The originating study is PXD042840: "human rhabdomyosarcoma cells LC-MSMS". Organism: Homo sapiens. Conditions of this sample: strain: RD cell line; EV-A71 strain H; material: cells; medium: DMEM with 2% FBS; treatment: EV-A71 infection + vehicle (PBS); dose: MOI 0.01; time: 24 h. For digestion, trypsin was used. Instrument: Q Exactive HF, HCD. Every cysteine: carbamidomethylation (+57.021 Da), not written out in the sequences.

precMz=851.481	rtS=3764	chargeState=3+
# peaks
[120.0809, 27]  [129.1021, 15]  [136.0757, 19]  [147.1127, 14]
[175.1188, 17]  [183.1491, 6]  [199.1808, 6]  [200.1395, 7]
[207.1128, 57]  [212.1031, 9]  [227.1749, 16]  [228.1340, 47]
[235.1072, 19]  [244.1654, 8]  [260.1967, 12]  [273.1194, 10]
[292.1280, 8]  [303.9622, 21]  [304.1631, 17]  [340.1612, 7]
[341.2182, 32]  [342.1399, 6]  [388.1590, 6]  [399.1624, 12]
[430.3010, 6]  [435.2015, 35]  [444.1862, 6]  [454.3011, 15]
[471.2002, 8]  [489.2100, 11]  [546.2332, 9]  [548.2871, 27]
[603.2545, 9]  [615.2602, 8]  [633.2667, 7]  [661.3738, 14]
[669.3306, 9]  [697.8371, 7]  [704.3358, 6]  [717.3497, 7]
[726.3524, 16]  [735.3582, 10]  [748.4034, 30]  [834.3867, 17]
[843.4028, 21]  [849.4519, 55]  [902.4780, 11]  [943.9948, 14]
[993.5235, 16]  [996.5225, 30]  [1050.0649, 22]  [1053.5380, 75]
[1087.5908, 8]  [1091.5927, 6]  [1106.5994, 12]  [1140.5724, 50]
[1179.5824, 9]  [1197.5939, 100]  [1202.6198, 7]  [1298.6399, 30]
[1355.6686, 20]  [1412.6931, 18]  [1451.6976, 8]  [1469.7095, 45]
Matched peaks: [(147.1127, "y1 +K"), (260.1967, "y2 +I"), (902.4780, "y8"), (1087.5908, "y10 +GK"), (1202.6198, "y11 +N[Deamidated]"), (943.9948, "y18 2+"), (993.5235, "y19 2+ +V"), (1050.0649, "y20 2+ +I"), (1106.5994, "y21 2+ +I"), (228.1340, "b2 +LN"), (341.2182, "b3 +I"), (454.3011, "b4 +I"), (129.1021, "y1-H2O"), (200.1395, "a2")]
Best match: LNIIIVAEGAIDKN[Deamidated]GKPITSEDIK [strong, 90%]
Mods: deamidation on N14
Formula: C113H194N28O38
Intensity explained: 19%
Bonds covered: 10 of 23
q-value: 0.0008
Protein: ATP-dependent 6-phosphofructokinase, muscle type (PFKM, P08237)
Organism: Homo sapiens
Order taken from the database: L1-N2, A7-K13, G15-K16, P17-D22